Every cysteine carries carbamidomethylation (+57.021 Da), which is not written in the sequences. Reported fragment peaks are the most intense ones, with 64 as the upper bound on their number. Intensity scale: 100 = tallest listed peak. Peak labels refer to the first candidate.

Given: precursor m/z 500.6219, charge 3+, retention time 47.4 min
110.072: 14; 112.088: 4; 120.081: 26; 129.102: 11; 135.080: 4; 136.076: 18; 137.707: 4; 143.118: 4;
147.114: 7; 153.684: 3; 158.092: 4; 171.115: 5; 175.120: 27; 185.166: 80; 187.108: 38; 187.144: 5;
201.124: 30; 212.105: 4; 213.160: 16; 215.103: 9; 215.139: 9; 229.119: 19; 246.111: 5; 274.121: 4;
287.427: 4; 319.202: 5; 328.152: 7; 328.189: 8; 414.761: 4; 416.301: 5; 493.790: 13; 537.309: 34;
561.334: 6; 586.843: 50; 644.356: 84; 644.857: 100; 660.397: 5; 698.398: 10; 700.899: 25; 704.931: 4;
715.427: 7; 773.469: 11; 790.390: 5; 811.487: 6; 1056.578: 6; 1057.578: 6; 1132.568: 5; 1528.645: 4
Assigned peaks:
644.857  y12++ isotope
644.356  y12++
185.166  a2+
586.843  y11++
187.108  int(VS)
537.309  y10++
201.124  int(ID-CO)
175.120  y1+
700.899  y13++
229.119  int(ID)
213.160  b2+
493.790  y9++
698.398  y6-NH3+
215.139  int(TL)
215.103  int(DV)
328.189  b3+
715.427  y6+
811.487  y7-NH3+
1057.578  b11+ isotope
1056.578  b11+
246.111  int(SGT)
187.144  int(TL-CO)
112.088  Imm-R-NH3
158.092  y1-NH3+
414.761  y7++
Peptide: VIDVSGTLAEAIRR
Assignment confidence: 0.99
Not ruled out: none found
Modifications: none; Monoisotopic mass: 1498.8467 Da; Precursor error: -1.9 ppm; Backbone bonds with an ion: 9 of 13; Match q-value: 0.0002; Source protein: ribose-phosphate diphosphokinase (FUG_LOCUS89529, A0A2H3GYN4); Taxon: Gibberella zeae; Residues whose order the peaks leave open: G6-T7, A9-A11, I12-R13

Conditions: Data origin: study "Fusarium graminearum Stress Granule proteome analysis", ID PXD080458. The sample was obtained from Fusarium graminearum. Sample details: extract: stress granule-enriched fraction. The digest was prepared with trypsin. Instrument: Q Exactive.